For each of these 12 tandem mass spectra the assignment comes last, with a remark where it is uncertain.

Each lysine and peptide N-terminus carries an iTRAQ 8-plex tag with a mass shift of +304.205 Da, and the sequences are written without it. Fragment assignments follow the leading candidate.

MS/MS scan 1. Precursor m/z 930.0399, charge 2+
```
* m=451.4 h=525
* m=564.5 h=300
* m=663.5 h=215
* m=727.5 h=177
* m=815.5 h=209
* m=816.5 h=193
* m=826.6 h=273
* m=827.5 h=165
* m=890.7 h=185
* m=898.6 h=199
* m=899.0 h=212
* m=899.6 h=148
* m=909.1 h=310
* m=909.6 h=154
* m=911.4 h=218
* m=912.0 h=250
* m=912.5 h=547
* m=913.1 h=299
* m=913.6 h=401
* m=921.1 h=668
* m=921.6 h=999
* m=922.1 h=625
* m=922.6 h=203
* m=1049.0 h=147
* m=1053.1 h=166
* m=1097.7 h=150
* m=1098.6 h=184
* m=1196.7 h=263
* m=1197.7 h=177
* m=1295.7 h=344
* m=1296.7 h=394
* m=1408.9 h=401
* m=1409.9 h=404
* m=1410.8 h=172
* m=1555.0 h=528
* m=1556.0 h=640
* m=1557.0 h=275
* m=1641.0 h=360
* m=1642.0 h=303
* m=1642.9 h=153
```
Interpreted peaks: y1 451.4; y2 564.5; y3 663.5; y5 890.7; y10 2+ 727.5; b7 1097.7; b8 1196.7; b9 1295.7; b10 1408.9; prec-H2O 2+ 921.1; b8 isotope 1197.7; b10 isotope 1409.9
Assignment: TNSTFNQVVLK
Match probability: 85%
Also possible: TTAENEFVVLK (10%)
Different peptides fit this precursor.
Mass error: -6.5 ppm
Backbone bonds with an ion: 6 of 10

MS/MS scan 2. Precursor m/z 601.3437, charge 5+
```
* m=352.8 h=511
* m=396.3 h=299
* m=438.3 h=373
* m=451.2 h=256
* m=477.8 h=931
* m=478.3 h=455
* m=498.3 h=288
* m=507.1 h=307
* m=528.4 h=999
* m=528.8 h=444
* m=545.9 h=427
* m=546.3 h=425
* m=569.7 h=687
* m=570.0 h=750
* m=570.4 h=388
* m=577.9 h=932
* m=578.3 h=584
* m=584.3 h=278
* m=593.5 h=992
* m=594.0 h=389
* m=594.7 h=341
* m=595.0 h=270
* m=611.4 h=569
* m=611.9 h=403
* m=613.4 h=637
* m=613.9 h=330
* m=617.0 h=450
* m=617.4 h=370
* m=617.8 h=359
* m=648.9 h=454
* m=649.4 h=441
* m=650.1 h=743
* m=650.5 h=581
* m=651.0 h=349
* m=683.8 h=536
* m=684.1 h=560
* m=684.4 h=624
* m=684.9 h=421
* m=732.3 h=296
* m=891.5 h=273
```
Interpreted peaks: y4 2+ 396.3; y10 2+ 684.4; y14 2+ 891.5; b6 2+ 611.4
Assignment: NLADKAPSMVAAAVTYSKPR
Match probability: 90%
Mass error: -11.0 ppm
Backbone bonds with an ion: 3 of 19

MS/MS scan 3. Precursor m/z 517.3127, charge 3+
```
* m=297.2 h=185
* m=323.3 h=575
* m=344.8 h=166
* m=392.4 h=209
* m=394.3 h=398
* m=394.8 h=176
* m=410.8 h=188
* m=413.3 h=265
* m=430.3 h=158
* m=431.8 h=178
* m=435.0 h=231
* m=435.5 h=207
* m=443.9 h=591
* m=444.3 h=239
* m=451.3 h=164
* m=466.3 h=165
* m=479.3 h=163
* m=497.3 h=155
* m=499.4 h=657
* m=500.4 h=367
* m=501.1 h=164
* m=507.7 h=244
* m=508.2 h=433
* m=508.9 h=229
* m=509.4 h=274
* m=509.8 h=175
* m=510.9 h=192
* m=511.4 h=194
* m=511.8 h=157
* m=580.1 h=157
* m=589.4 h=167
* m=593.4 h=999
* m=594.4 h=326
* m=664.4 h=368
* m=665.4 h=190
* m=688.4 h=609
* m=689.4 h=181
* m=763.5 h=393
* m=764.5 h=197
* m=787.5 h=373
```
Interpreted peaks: y5 593.4; y5 2+ 297.2; y6 664.4; y7 763.5; y8 2+ 431.8; b3 589.4; b5 787.5; b6 2+ 443.9; b6-H2O 2+ 435.0; b7 2+ or y4-NH3 479.3; b4 or b11 2+ 688.4; prec-H2O 3+ 511.4; y5 isotope 594.4; y6 isotope 665.4; y7 isotope 764.5
Assignment: NLGVVVAPHALR
Match probability: 99%
Mass error: -15.7 ppm
Backbone bonds with an ion: 5 of 11

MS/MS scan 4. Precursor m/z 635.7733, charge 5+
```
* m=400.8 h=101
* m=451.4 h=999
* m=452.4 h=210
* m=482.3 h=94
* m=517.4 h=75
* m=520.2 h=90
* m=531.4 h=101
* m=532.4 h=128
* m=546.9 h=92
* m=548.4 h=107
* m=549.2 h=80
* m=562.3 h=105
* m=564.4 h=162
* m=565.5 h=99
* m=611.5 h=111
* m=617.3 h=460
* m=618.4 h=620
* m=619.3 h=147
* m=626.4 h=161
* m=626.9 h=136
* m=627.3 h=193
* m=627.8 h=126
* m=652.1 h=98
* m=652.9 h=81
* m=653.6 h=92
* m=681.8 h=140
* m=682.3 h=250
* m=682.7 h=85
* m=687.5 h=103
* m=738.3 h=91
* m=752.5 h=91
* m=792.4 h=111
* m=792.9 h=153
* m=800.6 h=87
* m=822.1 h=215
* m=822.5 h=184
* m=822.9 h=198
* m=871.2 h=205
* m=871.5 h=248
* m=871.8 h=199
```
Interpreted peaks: y1 451.4; y2 564.4; b2 517.4; b4 687.5; b5 800.6; y1 isotope 452.4
Assignment: VLVALYEEPEKPTSALDFLK
Match probability: 90%
Mass error: -1.7 ppm
Backbone bonds with an ion: 5 of 19

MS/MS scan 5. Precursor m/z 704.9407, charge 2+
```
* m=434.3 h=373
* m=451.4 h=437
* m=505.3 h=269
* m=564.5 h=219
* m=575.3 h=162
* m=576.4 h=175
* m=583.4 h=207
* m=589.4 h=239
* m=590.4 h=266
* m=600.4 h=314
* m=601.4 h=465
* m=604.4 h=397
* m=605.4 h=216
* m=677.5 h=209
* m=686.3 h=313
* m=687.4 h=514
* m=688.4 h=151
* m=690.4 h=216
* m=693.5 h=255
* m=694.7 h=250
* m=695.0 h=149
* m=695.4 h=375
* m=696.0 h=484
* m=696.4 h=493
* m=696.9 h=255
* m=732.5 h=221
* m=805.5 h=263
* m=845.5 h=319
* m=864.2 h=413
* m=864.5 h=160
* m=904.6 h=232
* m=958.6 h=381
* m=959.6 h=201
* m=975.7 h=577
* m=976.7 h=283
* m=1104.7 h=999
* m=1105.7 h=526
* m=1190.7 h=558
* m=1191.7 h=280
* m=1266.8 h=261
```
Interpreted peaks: y1 451.4; y2 564.5; y3 677.5; y4 805.5; y5 904.6; y6 975.7; b1 434.3; b2 505.3; b3 604.4; b4 732.5; b5 845.5; b6 958.6; a3 576.4; prec-H2O 2+ 696.0; b6 isotope 959.6; y6 isotope 976.7
Assignment: EAVQLLK
Match probability: 99%
Mass error: -17.2 ppm
Backbone bonds with an ion: 6 of 6

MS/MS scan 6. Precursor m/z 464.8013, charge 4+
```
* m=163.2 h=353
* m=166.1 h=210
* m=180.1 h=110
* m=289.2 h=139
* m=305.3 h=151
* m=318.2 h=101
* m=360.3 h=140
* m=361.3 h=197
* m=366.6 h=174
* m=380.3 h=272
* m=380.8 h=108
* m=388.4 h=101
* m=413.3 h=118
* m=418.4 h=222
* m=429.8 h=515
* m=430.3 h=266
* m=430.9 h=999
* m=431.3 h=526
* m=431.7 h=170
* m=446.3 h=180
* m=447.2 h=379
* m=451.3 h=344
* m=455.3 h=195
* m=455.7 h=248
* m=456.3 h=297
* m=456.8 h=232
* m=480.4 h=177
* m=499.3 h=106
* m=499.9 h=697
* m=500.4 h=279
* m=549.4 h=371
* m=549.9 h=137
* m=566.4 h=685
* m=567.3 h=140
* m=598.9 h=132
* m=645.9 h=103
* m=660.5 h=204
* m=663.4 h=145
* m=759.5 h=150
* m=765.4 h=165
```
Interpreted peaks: y1 451.3; y2 566.4; y3 2+ 499.9; y4 2+ 549.4; y5 2+ 598.9; y6 2+ 663.4; b1 418.4; b3 660.5; b4 759.5; b4 2+ 380.3; b5 2+ 429.8; b6 2+ 645.9; y2 isotope 567.3
Assignment: ILEVVKDK
Match probability: 99%
Mass error: -8.1 ppm
Backbone bonds with an ion: 7 of 7

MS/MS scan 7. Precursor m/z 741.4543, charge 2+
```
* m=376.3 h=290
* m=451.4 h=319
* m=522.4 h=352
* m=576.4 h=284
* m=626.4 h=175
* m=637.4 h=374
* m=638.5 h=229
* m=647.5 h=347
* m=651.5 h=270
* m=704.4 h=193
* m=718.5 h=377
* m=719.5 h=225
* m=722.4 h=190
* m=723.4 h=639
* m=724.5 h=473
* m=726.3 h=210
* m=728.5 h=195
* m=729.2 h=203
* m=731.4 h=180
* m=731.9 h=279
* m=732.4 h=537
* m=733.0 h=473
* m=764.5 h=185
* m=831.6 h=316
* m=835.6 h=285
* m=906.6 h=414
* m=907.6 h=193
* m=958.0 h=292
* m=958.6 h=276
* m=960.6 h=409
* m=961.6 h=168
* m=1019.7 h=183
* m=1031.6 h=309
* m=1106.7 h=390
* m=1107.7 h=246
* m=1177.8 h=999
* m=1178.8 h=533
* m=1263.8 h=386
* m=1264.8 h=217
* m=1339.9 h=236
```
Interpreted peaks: y1 451.4; y2 522.4; y3 651.5; y4 764.5; y5 835.6; y6 906.6; y7 1019.7; y8 1106.7; b1 376.3; b3 576.4; b4 647.5; b5 718.5; b6 831.6; b7 960.6; b8 1031.6; prec-H2O 2+ 732.4; b5 isotope 719.5; y6 isotope 907.6; b7 isotope 961.6; y8 isotope 1107.7
Assignment: ASIAALEAK
Match probability: 99%
Mass error: -9.0 ppm
Backbone bonds with an ion: 8 of 8

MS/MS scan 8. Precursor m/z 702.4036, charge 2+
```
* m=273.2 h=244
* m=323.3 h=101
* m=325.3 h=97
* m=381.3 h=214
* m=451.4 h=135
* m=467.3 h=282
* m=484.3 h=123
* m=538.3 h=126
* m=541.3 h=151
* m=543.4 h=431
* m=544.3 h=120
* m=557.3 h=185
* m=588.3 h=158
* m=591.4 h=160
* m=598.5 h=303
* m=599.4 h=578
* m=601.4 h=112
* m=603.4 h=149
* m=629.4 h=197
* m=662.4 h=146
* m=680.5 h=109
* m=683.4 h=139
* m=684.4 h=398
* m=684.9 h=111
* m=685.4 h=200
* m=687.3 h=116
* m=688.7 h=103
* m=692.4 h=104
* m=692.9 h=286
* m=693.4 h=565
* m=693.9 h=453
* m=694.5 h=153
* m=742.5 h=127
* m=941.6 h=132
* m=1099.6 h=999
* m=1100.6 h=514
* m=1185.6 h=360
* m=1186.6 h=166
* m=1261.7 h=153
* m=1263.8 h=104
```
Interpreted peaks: y1 451.4; y2 598.5; y4 742.5; y7 941.6; b4 591.4; b5 662.4; prec-H2O 2+ 693.4
Assignment: GTGAAGSFK
Match probability: 99%
Mass error: -7.4 ppm
Backbone bonds with an ion: 5 of 8

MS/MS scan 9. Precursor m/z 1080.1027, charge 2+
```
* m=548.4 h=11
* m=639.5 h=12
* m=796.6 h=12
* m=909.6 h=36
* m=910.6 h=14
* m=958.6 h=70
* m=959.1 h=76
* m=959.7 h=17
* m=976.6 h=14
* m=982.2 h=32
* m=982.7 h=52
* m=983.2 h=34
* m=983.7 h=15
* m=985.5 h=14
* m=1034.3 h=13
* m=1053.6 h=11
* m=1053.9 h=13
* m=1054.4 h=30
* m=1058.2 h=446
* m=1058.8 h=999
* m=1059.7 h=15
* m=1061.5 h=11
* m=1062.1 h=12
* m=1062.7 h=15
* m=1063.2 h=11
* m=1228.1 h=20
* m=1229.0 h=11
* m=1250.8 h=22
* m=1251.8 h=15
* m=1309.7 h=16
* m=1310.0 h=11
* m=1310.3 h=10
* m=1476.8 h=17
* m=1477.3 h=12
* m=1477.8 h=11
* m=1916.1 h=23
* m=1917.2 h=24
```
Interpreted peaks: y12 1250.8; b5 909.6; b15 1916.1; b5 isotope 910.6; y12 isotope 1251.8; b15 isotope 1917.2
Assignment: NITYLPAGQSVLLQLPQ
Match probability: 60%
Also possible: another sequence or form (40%)

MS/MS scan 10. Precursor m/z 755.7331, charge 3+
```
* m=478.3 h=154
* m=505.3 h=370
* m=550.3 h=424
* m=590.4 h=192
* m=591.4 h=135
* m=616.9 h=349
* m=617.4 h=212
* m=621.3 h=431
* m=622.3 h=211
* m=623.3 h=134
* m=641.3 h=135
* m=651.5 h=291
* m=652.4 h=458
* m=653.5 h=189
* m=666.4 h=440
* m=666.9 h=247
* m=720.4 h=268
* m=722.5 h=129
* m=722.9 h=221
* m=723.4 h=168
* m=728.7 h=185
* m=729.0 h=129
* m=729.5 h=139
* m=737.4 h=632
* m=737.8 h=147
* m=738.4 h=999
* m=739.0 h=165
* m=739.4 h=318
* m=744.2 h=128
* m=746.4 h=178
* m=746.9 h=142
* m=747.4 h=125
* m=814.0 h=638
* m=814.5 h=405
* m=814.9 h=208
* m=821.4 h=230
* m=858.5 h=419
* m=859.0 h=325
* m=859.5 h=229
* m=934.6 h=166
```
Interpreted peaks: y4 550.3; y5 621.3; y6 720.4; y7 821.4; y8 934.6; b9 2+ 616.9; b10 2+ 666.4; b11 2+ 722.9; b14 2+ 858.5; b4-H2O 746.4; b13-H2O 2+ 814.0; y5 isotope 622.3
Assignment: QMAEIAVNAVLTVADMER
Match probability: 90%
Mass error: -1.6 ppm
Backbone bonds with an ion: 6 of 17

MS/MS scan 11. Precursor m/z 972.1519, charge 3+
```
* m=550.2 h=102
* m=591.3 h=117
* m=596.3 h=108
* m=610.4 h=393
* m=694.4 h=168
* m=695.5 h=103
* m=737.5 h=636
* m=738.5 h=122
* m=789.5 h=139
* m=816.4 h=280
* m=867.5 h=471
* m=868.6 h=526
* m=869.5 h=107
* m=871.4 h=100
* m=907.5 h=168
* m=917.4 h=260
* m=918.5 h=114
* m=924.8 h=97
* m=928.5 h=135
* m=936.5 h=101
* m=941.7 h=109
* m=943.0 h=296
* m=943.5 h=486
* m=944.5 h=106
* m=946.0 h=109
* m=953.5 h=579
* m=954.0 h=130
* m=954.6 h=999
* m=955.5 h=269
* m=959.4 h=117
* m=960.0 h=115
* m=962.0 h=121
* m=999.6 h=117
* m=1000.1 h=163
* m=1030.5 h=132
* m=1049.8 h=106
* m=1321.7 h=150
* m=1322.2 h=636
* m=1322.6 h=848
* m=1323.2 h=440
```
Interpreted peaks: y8 816.4; y9 917.4; y10 1030.5; y18 2+ 954.0; b1 737.5; b11 2+ 907.5; b12 2+ 943.0; b13 2+ 999.6; b20 2+ 1322.2; b1 isotope 738.5; y9 isotope 918.5
Assignment: KPSSGDFDLEEALTGGADEDPR
Match probability: 90%
Mass error: -3.9 ppm
Backbone bonds with an ion: 7 of 21

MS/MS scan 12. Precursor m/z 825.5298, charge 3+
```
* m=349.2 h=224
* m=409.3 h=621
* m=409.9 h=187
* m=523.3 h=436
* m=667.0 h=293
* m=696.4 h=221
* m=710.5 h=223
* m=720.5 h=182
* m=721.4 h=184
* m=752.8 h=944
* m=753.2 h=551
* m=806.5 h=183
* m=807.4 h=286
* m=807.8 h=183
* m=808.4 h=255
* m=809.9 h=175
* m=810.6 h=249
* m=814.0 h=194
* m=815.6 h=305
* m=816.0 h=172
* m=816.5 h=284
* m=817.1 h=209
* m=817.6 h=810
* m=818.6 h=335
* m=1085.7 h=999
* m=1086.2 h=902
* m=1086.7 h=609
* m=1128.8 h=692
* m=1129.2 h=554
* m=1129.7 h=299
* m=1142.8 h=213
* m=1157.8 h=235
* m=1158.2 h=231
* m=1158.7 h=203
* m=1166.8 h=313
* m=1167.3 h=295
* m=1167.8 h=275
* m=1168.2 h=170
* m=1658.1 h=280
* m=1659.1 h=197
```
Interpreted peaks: y4 817.6; y4 2+ 409.3; y6 2+ 523.3; y7 1142.8; b3 2+ 667.0; b6 1658.1; y4 isotope 818.6; b6 isotope 1659.1
Assignment: KYKPLDLRPK
Match probability: 90%
Mass error: -5.8 ppm
Backbone bonds with an ion: 3 of 9

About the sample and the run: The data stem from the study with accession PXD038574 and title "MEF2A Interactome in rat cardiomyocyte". The sample was sourced from Rattus norvegicus. Recorded for this sample: strain: Sprague Dawley; material: primary neonatal cardiomyocytes; treatment: anti-Flag immunoprecipitation; medium: DMEM/F12 with 10% fetal bovine serum; mixed conditions: 3 Flag-MEF2A transfected and 3 non-transfected control IPs. The peptides come from proteins digested with trypsin. Instrument: Orbitrap Fusion; fragmentation: CID. Low-resolution MS/MS; allow 0.5 m/z on fragment masses.